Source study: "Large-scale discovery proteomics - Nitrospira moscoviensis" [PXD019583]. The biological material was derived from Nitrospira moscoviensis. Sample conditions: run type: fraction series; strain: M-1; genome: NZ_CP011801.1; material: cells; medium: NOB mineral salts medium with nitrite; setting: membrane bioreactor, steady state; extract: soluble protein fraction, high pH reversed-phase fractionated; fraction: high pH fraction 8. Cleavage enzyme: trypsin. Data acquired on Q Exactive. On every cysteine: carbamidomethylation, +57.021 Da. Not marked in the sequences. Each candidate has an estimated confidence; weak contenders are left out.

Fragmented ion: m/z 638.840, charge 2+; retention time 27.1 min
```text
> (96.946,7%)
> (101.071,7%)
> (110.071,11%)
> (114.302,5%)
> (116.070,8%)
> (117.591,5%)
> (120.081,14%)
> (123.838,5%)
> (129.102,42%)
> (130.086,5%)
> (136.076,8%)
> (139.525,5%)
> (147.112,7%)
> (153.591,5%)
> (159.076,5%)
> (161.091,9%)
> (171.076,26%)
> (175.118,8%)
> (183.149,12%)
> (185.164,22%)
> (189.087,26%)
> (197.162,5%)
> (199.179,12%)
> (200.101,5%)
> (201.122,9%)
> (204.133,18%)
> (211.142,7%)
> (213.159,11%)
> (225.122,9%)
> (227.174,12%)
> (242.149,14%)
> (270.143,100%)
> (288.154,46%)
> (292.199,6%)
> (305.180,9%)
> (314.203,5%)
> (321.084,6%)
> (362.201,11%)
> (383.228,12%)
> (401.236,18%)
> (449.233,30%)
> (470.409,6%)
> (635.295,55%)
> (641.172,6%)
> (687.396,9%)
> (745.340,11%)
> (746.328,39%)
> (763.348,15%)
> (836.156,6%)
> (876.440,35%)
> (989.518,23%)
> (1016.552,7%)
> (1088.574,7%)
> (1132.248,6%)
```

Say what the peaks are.
y1 147.112
y2 204.133
y3 305.180
y4 362.201
y5 449.233
y7 635.295
y8 763.348
y9 876.440
y10 989.518
y11 1088.574
b2 189.087
b3 288.154
b4 401.236
y1-H2O 129.102
y1-NH3 130.086
y8-H2O 745.340
y8-NH3 746.328
b2-H2O 171.076
b3-H2O 270.143
b4-H2O 383.228
a2 161.091
int GT 159.076
int VL-CO 185.164
int LL-CO 199.179
int TV 201.122
int VL 213.159
int LL 227.174
int LQ 242.149
int TVL 314.203
imm. Q 101.071

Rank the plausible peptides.
- STVLLQGESGTGK | secure, 99%